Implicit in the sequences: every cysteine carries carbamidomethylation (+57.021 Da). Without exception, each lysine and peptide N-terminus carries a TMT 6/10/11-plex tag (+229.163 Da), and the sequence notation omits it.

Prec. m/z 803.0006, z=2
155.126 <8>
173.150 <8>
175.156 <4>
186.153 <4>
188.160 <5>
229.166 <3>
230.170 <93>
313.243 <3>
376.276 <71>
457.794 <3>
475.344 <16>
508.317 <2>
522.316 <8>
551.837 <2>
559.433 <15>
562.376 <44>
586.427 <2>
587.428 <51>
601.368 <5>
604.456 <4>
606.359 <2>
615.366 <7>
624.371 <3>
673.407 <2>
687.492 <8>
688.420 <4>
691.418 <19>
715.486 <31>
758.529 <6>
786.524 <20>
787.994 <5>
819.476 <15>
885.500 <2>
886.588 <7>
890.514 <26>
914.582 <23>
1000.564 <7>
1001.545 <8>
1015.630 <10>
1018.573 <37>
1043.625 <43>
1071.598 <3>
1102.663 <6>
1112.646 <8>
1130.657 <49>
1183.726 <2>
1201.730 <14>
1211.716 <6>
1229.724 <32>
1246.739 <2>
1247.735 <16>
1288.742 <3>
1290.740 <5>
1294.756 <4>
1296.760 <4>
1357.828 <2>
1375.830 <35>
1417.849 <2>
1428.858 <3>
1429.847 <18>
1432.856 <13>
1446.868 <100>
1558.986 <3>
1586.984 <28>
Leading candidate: KQAQESVK 0.99
Modifications: only the fixed ones
Formula: C62[13C]12H128N15[15N]3O20
Monoisotopic mass: 1603.9866 Da
Mass error: +0.0 ppm
Protein: Small ribosomal subunit protein uS2 (rpsB, P66543)
Protein's organism: Staphylococcus aureus
Annotation: {"y1+": 376.276, "y2+": 475.344, "y3+": 562.376, "y4+": 691.418, "y5+": 819.476, "y6+": 890.514, "y7+": 1018.573, "b1+": 587.428, "b2+": 715.486, "b3+": 786.524, "b4+": 914.582, "b4++": 457.794, "b5+": 1043.625, "b5++": 522.316, "b6+": 1130.657, "b7+": 1229.724, "b7++": 615.366, "y4-H2O+": 673.407, "y7-H2O+": 1000.564, "y7-NH3+": 1001.545, "b6-H2O+": 1112.646, "b7-H2O+": 1211.716, "b7-H2O++": 606.359, "a1+": 559.433, "a2+": 687.492, "a3+": 758.529, "a4+": 886.588, "a5+": 1015.630, "a6+": 1102.663, "a7+": 1201.730, "cleaved tag": 230.170}

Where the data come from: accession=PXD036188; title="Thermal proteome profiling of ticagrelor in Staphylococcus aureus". The sample comes from Staphylococcus aureus. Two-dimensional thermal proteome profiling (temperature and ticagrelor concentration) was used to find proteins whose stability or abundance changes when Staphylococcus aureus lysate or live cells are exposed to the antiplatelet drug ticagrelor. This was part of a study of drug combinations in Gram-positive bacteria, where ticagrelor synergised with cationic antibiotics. Cells or lysate treated with ticagrelor doses, heated across a temperature range; soluble protein collected, processed by modified SP3, trypsin-digested, TMT-labelled, analysed by shotgun LC-MS/MS on a Q Exactive Orbitrap. The sample: tmt mix: ticagrelor doses and temperatures (2D thermal proteome profiling). The proteins were cleaved with trypsin. The measurements were made on Q Exactive.